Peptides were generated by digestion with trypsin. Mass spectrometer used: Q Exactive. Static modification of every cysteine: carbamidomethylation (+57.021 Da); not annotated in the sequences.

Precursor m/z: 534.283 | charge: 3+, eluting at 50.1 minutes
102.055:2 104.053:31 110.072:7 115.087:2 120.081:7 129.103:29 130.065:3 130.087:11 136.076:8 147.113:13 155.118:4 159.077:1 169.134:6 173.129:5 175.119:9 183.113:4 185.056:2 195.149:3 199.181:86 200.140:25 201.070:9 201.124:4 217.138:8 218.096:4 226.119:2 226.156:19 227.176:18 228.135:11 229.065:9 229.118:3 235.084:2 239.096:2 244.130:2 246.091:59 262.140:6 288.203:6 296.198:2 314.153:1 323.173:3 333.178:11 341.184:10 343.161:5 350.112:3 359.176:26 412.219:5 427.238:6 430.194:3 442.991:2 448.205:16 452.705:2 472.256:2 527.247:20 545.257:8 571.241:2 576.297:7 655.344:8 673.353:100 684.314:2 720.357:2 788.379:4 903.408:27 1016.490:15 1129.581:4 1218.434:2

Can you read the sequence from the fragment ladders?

The precursor sits at m/z 534.283 with charge 3+, so the neutral mass is 1599.827 Da.

For the y series, read from the C-terminus and start from water plus a proton (19.018):
y1 147.113: +128.095 = K
y2 262.140: +115.027 = D
y3 333.178: +71.038 = A
y4 448.205: +115.027 = D
y5 576.297: +128.092 = K
y6 673.353: +97.056 = P
y7 788.379: +115.026 = D
y8 903.408: +115.029 = D
y9 1016.490: +113.082 = L/I
y10 1129.581: +113.091 = L/I
Between the last y ion and the whole peptide (MH+): 471.25 = an unassigned stretch

From a start of one proton (1.007), the b ions read from the N-terminal end:
b2 227.176: +226.169 = a mass that would fit L/I + L/I
b4 472.256: +245.080 = possibly M + N

So far the sequence reads [226.169 Da][245.080 Da]LLDDPKDADK, with masses in place of the unread parts. Each L may be isoleucine.

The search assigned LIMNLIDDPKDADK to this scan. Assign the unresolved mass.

Gap 226.169 -> LI (226.168)
Gap 245.080 -> MN (245.083)
Its calculated mass is 1599.818 Da, and the precursor gives 1599.827.

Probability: 0.99
Identified fragments:
m/z 147.113: y1
m/z 262.140: y2
m/z 333.178: y3
m/z 448.205: y4
m/z 576.297: y5
m/z 673.353: y6
m/z 788.379: y7
m/z 903.408: y8
m/z 1016.490: y9
m/z 1129.581: y10
m/z 227.176: b2
m/z 472.256: b4
m/z 129.103: y1-H2O
m/z 130.087: y1-NH3
m/z 244.130: y2-H2O
m/z 430.194: y4-H2O
m/z 655.344: y6-H2O
m/z 199.181: a2
m/z 200.140: int. NL-CO
m/z 201.124: int. ID-CO
m/z 218.096: int. MN-CO
m/z 226.156: int. PK
m/z 228.135: int. NL
m/z 229.118: int. ID
m/z 246.091: int. MN
m/z 341.184: int. DPK
m/z 359.176: int. IMN
m/z 412.219: int. PKDA
m/z 527.247: int. PKDAD
m/z 104.053: immonium M